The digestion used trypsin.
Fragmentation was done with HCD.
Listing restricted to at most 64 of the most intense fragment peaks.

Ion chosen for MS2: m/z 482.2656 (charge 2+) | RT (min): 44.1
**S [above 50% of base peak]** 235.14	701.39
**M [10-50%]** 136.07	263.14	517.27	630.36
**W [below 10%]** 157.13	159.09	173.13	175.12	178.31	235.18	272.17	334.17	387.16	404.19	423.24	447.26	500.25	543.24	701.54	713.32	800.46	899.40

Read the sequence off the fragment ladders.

The precursor appears at m/z 482.2656 with charge 2+; its neutral mass is 962.517 Da.

The y ladder begins at 19.018 (water plus a proton) and is read from the C-terminus:
y1 175.12: +156.10 = R
y3 404.19: +229.07 = a gap (could be D + N, in either order)
y4 517.27: +113.08 = L/I
y5 630.36: +113.09 = L/I
y6 701.39: +71.03 = A
y7 800.46: +99.07 = V
End of the y ladder to MH+: 163.06 = Y

b ions read from the N-terminal end; the starting point is a proton (1.007):
b2 263.14: +262.13 = a gap (could be V + Y, in either order)
b3 334.17: +71.03 = A
b4 447.26: +113.09 = L/I

Partial sequence: YVALL(229.07 Da)R. Any L could be I.

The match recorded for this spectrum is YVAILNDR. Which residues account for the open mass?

The gap of 229.07 is ND, calculated 229.070.
Calculated mass 962.519 Da; observed 962.517 Da.

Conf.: 99%
Ion assignments: 701.39: y6, 235.14: a2, 136.07: immonium Y, 517.27: y4, 263.14: b2, 630.36: y5, 334.17: b3, 800.46: y7, 175.12: y1, 404.19: y3, 387.16: y3-NH3, 500.25: y4-NH3, 447.26: b4